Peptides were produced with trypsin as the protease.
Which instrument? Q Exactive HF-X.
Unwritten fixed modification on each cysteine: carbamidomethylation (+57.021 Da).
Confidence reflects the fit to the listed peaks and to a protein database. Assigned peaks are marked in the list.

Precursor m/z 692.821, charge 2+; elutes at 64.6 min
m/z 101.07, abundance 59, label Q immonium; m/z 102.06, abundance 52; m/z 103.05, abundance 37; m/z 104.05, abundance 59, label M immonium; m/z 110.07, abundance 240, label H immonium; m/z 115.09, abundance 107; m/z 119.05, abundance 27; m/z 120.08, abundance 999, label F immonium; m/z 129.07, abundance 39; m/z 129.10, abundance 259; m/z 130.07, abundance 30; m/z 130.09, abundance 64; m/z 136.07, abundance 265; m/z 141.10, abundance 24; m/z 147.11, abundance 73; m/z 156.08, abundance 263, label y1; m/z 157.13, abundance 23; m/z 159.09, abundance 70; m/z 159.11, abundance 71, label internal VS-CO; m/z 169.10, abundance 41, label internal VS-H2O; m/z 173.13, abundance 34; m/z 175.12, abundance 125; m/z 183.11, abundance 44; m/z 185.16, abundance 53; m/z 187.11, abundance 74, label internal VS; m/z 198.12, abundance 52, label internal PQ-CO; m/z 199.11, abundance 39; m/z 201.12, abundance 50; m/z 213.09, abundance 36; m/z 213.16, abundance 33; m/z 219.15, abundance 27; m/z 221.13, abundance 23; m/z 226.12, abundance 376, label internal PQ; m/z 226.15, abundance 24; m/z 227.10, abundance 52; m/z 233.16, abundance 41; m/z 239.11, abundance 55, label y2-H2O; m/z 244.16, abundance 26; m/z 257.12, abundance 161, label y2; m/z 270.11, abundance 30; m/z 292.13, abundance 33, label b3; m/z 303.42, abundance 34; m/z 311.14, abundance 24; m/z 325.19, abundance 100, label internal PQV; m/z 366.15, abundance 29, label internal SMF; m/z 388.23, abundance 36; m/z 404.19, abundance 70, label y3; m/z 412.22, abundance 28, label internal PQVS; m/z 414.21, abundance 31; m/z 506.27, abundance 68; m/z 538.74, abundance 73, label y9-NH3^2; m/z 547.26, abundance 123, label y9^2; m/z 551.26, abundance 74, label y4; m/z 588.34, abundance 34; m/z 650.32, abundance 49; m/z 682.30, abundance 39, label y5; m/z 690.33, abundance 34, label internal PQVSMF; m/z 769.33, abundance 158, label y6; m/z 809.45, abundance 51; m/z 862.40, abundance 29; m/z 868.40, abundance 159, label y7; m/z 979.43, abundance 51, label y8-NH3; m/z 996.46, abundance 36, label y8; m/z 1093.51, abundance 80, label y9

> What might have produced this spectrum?
#1 SGFPQVSMFFTH (prob. 99%)

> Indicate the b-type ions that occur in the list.
b3.

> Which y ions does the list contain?
y1, y2, y3, y4, y5, y6, y7, y8 and y9.

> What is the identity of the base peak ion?
m/z 120.08 is labelled F immonium, which refers to the immonium ion of phenylalanine.

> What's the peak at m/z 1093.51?
The ion at m/z 1093.51 is y9, corresponding to the last 9 residues (PQVSMFFTH), charge 1+.